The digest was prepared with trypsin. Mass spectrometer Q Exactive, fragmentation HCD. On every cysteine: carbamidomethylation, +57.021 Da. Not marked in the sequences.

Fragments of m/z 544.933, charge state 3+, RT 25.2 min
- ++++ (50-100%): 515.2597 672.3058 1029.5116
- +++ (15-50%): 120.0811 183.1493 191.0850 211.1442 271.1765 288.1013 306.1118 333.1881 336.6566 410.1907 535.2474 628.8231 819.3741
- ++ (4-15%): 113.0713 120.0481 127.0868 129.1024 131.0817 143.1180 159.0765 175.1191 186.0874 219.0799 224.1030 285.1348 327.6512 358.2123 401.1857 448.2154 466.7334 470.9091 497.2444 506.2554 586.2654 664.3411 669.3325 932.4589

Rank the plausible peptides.
GTM(ox)AGGLPLFHSDGTR
Assignment confidence: very high, 99%

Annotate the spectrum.
515.2597 y9^2; 1029.5116 y9; 672.3058 y6; 333.1881 y3; 535.2474 y5; 819.3741 y7; 183.1493 internal LP-CO; 336.6566 y6^2; 211.1442 internal LP; 628.8231 y12^2; 191.0850 internal M(ox)A-CO; 120.0811 F immonium; 410.1907 y7^2; 288.1013 b3-H2O; 306.1118 b3; 219.0799 internal M(ox)A; 932.4589 y8; 186.0874 internal AGG; 175.1191 y1; 159.0765 b2; 664.3411 y13^2; 131.0817 a2; 506.2554 y9-H2O^2; 466.7334 y8^2; 448.2154 y4; 586.2654 b7-H2O; 285.1348 internal FH; 401.1857 y7-H2O^2; 358.2123 internal PLF; 327.6512 y6-H2O^2

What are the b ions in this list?
b2 and b3.

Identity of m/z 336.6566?
m/z 336.6566 is y6^2: the last 6 residues (HSDGTR), charge 2+.

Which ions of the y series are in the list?
y1, y3, y4, y5, y6, y7, y8, y9, y12 and y13.